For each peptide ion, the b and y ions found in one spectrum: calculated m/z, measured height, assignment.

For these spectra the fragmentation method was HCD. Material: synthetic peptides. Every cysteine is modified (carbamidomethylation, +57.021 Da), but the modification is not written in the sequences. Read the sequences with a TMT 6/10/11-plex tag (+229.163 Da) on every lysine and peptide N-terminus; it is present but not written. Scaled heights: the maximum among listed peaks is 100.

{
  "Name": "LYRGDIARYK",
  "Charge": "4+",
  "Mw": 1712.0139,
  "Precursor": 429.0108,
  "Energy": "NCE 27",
  "mz_array": [270.173, 331.713, 343.254, 376.276, 383.742, 392.235, 417.737, 440.284, 446.589, 457.596, 474.279, 497.798, 506.318, 509.798, 526.309, 539.339],
  "intensity_array": [5, 18, 18, 51, 20, 42, 93, 100, 7, 6, 25, 18, 15, 17, 60, 30],
  "label": ["y2^2", "b3^2", "b1", "y1", "y4^2", "b8^3", "b5^2", "y5^2", "b9^3", "y9^3", "b6^2", "y6^2", "b2", "b7^2", "y7^2", "y2"]
}

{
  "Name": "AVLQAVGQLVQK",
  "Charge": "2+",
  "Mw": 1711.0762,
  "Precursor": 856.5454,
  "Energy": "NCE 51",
  "mz_array": [301.207, 376.276, 400.276, 504.334, 513.360, 603.403, 641.418, 712.456, 716.487, 811.524, 868.545, 996.604],
  "intensity_array": [100, 13, 67, 9, 35, 4, 33, 15, 1, 3, 3, 1],
  "label": ["b1", "y1", "b2", "y2", "b3", "y3", "b4", "b5", "y4", "b6", "b7", "b8"]
}

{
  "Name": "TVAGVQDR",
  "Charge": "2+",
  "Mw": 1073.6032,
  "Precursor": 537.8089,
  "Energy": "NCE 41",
  "mz_array": [175.119, 290.146, 331.218, 418.204, 430.286, 501.323, 558.345, 574.294, 645.331, 657.413, 744.400, 785.472, 900.499],
  "intensity_array": [100, 3, 30, 2, 20, 23, 78, 12, 17, 31, 22, 11, 19],
  "label": ["y1", "y2", "b1", "y3", "b2", "b3", "b4", "y5", "y6", "b5", "y7", "b6", "b7"]
}

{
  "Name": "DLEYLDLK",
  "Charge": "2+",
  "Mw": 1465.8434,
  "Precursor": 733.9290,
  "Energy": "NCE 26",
  "mz_array": [345.197, 376.276, 458.281, 489.360, 587.324, 604.387, 717.471, 750.387, 863.471, 880.534, 978.498, 1009.577, 1091.582, 1122.661],
  "intensity_array": [20, 17, 12, 100, 27, 15, 16, 17, 18, 25, 91, 11, 12, 16],
  "label": ["b1", "y1", "b2", "y2", "b3", "y3", "y4", "b4", "b5", "y5", "b6", "y6", "b7", "y7"]
}

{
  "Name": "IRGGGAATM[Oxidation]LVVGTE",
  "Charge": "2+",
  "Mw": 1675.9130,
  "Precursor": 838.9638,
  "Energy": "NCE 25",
  "mz_array": [148.060, 249.108, 306.130, 343.254, 405.198, 499.355, 504.266, 530.792, 587.334, 617.350, 636.868, 686.403, 714.913, 741.457, 765.437, 812.494, 913.542, 1060.577, 1173.661, 1272.730, 1371.798],
  "intensity_array": [3, 7, 4, 1, 12, 1, 3, 8, 31, 1, 93, 100, 28, 1, 30, 2, 1, 1, 2, 5, 1],
  "label": ["y1", "y2", "y3", "b1", "y4", "b2", "y5", "b9^2", "b10^2", "y6", "b11^2", "b12^2", "b13^2", "b6", "b14^2", "b7", "b8", "b9", "b10", "b11", "b12"]
}

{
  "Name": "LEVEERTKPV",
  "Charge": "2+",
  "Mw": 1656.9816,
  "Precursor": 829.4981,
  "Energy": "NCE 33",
  "mz_array": [215.139, 343.254, 415.276, 472.297, 479.798, 571.365, 572.397, 593.853, 658.375, 673.445, 700.408, 722.432, 770.959, 958.588, 1087.631, 1186.699, 1315.742],
  "intensity_array": [8, 18, 6, 31, 16, 10, 8, 17, 6, 10, 40, 100, 11, 18, 14, 12, 24],
  "label": ["y2", "b1", "y5^2", "b2", "y6^2", "b3", "y3", "y8^2", "y9^2", "y4", "b4", "b8^2", "b9^2", "y6", "y7", "y8", "y9"]
}

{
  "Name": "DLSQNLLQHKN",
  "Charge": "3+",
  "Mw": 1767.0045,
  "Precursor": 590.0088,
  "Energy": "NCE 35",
  "mz_array": [133.061, 314.192, 345.197, 378.222, 434.764, 458.281, 490.319, 545.313, 548.327, 627.378, 639.854, 655.873, 673.372, 712.415, 755.436, 787.415, 868.520, 900.499, 981.604, 1013.583, 1095.647, 1141.641],
  "intensity_array": [3, 74, 24, 7, 11, 31, 78, 35, 2, 68, 4, 1, 50, 2, 31, 100, 14, 40, 2, 16, 1, 10],
  "label": ["y1", "y3^2", "b1", "y4^2", "y5^2", "b2", "y2", "b3", "y7^2", "y3", "b9^2", "y9^2", "b4", "y10^2", "y4", "b5", "y5", "b6", "y6", "b7", "y7", "b8"]
}

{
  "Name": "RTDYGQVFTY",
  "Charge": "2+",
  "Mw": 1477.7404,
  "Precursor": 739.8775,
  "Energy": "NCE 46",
  "mz_array": [182.081, 283.129, 386.271, 411.719, 475.748, 487.319, 602.346, 765.409, 822.431, 950.489, 1049.558],
  "intensity_array": [60, 26, 19, 33, 79, 7, 90, 25, 100, 84, 7],
  "label": ["y1", "y2", "b1", "b5^2", "b6^2", "b2", "b3", "b4", "b5", "b6", "b7"]
}

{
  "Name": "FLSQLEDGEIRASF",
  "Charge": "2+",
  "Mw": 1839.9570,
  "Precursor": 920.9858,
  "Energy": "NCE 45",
  "mz_array": [166.086, 253.118, 377.239, 480.257, 490.323, 577.355, 593.341, 705.413, 779.405, 818.497, 894.432, 947.540, 1062.567, 1248.631, 1351.649],
  "intensity_array": [15, 9, 100, 13, 47, 40, 41, 49, 71, 20, 10, 12, 15, 10, 7],
  "label": ["y1", "y2", "b1", "y4", "b2", "b3", "y5", "b4", "y7", "b5", "y8", "b6", "b7", "b9", "y12"]
}

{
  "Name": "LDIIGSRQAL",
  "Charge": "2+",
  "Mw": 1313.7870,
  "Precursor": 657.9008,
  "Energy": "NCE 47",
  "mz_array": [132.102, 203.139, 331.198, 343.254, 458.281, 487.299, 492.806, 571.365, 574.331, 631.352, 684.449, 741.471, 744.436, 828.503, 857.520, 972.547],
  "intensity_array": [14, 5, 2, 18, 100, 3, 5, 37, 2, 7, 12, 9, 11, 4, 15, 5],
  "label": ["y1", "y2", "y3", "b1", "b2", "y4", "b7^2", "b3", "y5", "y6", "b4", "b5", "y7", "b6", "y8", "y9"]
}

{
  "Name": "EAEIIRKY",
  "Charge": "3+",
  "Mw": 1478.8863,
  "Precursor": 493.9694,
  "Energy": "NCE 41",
  "mz_array": [182.081, 348.224, 359.213, 404.766, 430.250, 461.308, 471.285, 525.829, 539.339, 559.292, 561.348, 672.377, 695.440, 785.461, 941.562, 1121.688],
  "intensity_array": [4, 1, 18, 3, 28, 15, 7, 2, 30, 100, 19, 40, 1, 8, 4, 2],
  "label": ["y1", "y3^2", "b1", "y4^2", "b2", "y5^2", "b6^2", "y6^2", "y2", "b3", "y7^2", "b4", "y3", "b5", "b6", "y7"]
}

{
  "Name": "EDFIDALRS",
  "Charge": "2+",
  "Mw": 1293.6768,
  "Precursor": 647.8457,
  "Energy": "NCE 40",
  "mz_array": [106.050, 262.151, 375.235, 446.272, 474.240, 561.299, 595.324, 621.308, 674.383, 734.392, 821.452, 849.419, 920.456, 936.479, 1033.540],
  "intensity_array": [2, 8, 5, 100, 72, 5, 8, 54, 3, 23, 30, 81, 27, 8, 5],
  "label": ["y1", "y2", "y3", "y4", "b2", "y5", "b8^2", "b3", "y6", "b4", "y7", "b5", "b6", "y8", "b7"]
}